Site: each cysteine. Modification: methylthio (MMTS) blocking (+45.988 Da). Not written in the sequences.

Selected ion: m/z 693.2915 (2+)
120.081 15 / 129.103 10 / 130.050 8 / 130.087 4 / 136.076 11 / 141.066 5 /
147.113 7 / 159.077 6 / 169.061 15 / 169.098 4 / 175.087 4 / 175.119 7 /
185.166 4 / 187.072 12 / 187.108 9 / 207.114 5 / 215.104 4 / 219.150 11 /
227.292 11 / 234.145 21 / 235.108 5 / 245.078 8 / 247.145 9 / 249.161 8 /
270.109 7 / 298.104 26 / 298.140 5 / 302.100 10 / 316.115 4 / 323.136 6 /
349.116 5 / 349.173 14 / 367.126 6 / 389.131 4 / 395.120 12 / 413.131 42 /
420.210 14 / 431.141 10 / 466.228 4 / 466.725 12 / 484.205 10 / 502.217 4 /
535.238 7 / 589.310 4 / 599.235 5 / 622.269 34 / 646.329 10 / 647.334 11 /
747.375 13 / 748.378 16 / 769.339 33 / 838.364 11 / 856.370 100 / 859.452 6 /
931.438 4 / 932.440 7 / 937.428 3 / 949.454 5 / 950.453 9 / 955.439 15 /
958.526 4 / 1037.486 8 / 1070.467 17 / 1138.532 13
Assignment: EGEDVSFSDADSK [99%]
PTMs: none; Chemical formula: C56H84N14O27; Theoretical neutral mass: 1384.5630 Da; Error: +3.9 ppm; Explained intensity: 65%; Cleavages seen: 11 of 12; Observed mass: 1384.568 Da
Fragment matches:
120.081 15 (imm F) / 129.103 10 (y1-H2O) / 130.050 8 (?) / 130.087 4 (y1-NH3) / 136.076 11 (?) / 141.066 5 (?) /
147.113 7 (y1) / 159.077 6 (a2) / 169.061 15 (b2-H2O) / 169.098 4 (internal VS-H2O) / 175.087 4 (?) / 175.119 7 (?) /
185.166 4 (?) / 187.072 12 (b2) / 187.108 9 (internal VS) / 207.114 5 (internal SF-CO) / 215.104 4 (internal DV) / 219.150 11 (?) /
227.292 11 (?) / 234.145 21 (y2) / 235.108 5 (internal SF) / 245.078 8 (internal ED) / 247.145 9 (?) / 249.161 8 (?) /
270.109 7 (?) / 298.104 26 (b3-H2O) / 298.140 5 (?) / 302.100 10 (internal GED) / 316.115 4 (b3) / 323.136 6 (?) /
349.116 5 (?) / 349.173 14 (y3) / 367.126 6 (?) / 389.131 4 (internal SDAD) / 395.120 12 (?) / 413.131 42 (b4-H2O) /
420.210 14 (y4) / 431.141 10 (b4) / 466.228 4 (?) / 466.725 12 (?) / 484.205 10 (?) / 502.217 4 (?) /
535.238 7 (y5) / 589.310 4 (?) / 599.235 5 (b6-H2O) / 622.269 34 (y6) / 646.329 10 (?) / 647.334 11 (?) /
747.375 13 (?) / 748.378 16 (?) / 769.339 33 (y7) / 838.364 11 (y8-H2O) / 856.370 100 (y8) / 859.452 6 (?) /
931.438 4 (?) / 932.440 7 (?) / 937.428 3 (y9-H2O) / 949.454 5 (?) / 950.453 9 (?) / 955.439 15 (y9) /
958.526 4 (?) / 1037.486 8 (?) / 1070.467 17 (y10) / 1138.532 13 (?)

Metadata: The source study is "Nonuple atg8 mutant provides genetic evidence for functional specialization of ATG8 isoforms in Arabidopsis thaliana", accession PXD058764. Material from Arabidopsis thaliana was analysed. Experimental condition: strain: Col-0; material: seedlings, 7-day-old; extract: streptavidin pull-down of biotinylated proteins, on-bead trypsin digest. Digestion protease: trypsin. Fragmentation: HCD; instrument: Orbitrap Exploris 480.